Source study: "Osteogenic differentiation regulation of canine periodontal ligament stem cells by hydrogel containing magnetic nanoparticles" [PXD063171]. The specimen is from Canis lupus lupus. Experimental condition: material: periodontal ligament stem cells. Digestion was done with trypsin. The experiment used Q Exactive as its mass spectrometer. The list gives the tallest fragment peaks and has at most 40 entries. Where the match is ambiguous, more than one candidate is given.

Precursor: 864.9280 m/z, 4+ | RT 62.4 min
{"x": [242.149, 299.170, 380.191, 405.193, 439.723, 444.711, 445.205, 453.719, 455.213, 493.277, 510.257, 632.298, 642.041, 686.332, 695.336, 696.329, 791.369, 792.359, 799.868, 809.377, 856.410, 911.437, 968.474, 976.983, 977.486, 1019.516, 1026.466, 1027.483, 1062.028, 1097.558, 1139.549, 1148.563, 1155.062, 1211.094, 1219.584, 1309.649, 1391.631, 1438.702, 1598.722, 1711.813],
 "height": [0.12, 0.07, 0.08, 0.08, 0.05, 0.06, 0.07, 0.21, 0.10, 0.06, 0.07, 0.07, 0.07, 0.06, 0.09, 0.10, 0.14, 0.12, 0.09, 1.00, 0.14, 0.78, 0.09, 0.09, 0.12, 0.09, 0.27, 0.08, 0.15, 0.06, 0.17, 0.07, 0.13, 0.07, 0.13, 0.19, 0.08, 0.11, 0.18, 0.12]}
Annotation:
686.332 y5
911.437 y7 +PQ
1026.466 y8 +D
1139.549 y9 +L
1309.649 y11 +GL
1438.702 y12 +E
1598.722 y13 +C(cam)
799.868 y13++
1711.813 y14 +L
856.410 y14++
976.983 y16++ +QL
1062.028 y18++ +GL
1097.558 y19++ +A
1155.062 y20++ +D
1219.584 y21++ +E
380.191 b3 +ELH
493.277 b4 +L
695.336 b6 +SD
809.377 b7 +N
405.193 b7++
453.719 b8++ +P
1019.516 b9 +L
510.257 b9++
1148.563 b10 +E
632.298 b11++ +D
1391.631 b13 +AG
696.329 b13++
968.474 y16-NH3++
1211.094 y21-NH3++
791.369 b7-H2O
792.359 b7-NH3
444.711 b8-H2O++
445.205 b8-NH3++
242.149 internal LQ
299.170 internal GLQ
455.213 internal PLED
977.486 y16++ isotope
Candidate peptides: {"ELHLSDNPLEDAGLQLLC(cam)EGLLDPQC(cam)HLEK": "99%"}
PTMs: carbamidomethylation on C18 and carbamidomethylation on C26; Calculated monoisotopic mass: 3455.6701 Da; Bond coverage: 19 of 29; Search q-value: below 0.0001; Protein's organism: Canis lupus; Observed mass: 3455.683 Da; Order taken from the database: E1-H3, S5-D6, Q15-L16, G20-L21, P24-Q25, C26-K30